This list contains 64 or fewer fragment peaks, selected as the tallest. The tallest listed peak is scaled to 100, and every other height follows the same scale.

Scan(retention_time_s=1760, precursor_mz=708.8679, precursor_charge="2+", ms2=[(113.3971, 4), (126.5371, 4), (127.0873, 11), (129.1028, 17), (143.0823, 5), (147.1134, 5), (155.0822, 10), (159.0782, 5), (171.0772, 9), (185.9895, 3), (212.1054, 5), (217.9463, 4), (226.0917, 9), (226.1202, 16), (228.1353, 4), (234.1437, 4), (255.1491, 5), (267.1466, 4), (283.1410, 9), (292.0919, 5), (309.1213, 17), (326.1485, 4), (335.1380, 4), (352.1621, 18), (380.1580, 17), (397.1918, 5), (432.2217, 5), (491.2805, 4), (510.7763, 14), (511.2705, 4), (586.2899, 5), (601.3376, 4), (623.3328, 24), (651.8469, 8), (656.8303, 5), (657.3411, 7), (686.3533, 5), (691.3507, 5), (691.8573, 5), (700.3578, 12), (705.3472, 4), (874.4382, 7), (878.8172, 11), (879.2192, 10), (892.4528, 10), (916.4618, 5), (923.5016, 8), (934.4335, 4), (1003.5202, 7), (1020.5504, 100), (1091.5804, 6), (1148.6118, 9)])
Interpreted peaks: 147.1134 -> y1 +K, 234.1437 -> y2 +S, 923.5016 -> y8, 1020.5504 -> y9 +P, 510.7763 -> y9++, 1091.5804 -> y10 +A, 1148.6118 -> y11 +G, 623.3328 -> y12++ +P, 651.8469 -> y13++ +G, 326.1485 -> b4, 129.1028 -> y1-H2O, 1003.5202 -> y9-NH3, 309.1213 -> b4-NH3, 380.1580 -> b5-NH3, 700.3578 -> p-NH3++, 127.0873 -> internal GP-CO, 155.0822 -> internal GP, 212.1054 -> internal GPG, 226.1202 -> internal PGA, 283.1410 -> internal GPGA
Possible sequences:
  NGPGAPGVVRDYSK, 99%
Elemental formula: C61H97N19O20
Error: +3.9 ppm
Intensity explained: 62%
Bonds covered: 8 of 13
Taxon: Pogona vitticeps
Order taken from the database: G7-Y12

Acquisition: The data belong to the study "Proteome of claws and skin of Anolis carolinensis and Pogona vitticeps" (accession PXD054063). Species in the dataset: Anolis carolinensis and Pogona vitticeps. Sample details: material: back skin. Proteolysis was carried out with trypsin. The spectra come from Orbitrap Exploris 480, and fragmentation was by HCD.